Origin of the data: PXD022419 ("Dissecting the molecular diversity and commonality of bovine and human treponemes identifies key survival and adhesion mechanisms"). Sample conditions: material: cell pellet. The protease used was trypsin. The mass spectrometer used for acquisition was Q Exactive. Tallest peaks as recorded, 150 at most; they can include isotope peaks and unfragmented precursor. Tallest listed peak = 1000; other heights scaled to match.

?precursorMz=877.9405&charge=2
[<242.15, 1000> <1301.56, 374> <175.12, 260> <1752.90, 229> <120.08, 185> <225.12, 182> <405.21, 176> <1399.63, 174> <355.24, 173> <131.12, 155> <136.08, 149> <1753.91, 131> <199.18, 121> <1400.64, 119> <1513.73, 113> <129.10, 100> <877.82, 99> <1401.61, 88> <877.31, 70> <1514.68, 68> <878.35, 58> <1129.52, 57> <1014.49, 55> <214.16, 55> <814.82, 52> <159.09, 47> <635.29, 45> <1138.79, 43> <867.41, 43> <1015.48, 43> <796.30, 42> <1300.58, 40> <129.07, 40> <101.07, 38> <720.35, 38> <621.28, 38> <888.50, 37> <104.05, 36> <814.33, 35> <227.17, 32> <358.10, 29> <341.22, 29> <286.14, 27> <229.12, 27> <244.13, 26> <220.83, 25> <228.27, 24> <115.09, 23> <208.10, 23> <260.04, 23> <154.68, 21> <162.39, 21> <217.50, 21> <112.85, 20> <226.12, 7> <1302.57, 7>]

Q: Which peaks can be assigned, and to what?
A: y1 (175.12) | y3 (405.21) | y5 (621.28) | y6 (720.35) | y7 (867.41) | y8 (1014.49) | y9 (1129.52) | y11 (1301.56) | y13 (1513.73) | b2 (242.15) | b3 (355.24) | b2-NH3 (225.12) | a2 (214.16) | internal QIV (341.22) | immonium Q (101.07) | immonium F (120.08) | y11 iso1 (1302.57)

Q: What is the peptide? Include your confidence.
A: {"IQIVGDDFFVTN(+0.98)TER": "98%"}

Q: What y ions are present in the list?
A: y1, y3, y5, y6, y7, y8, y9, y11 and y13.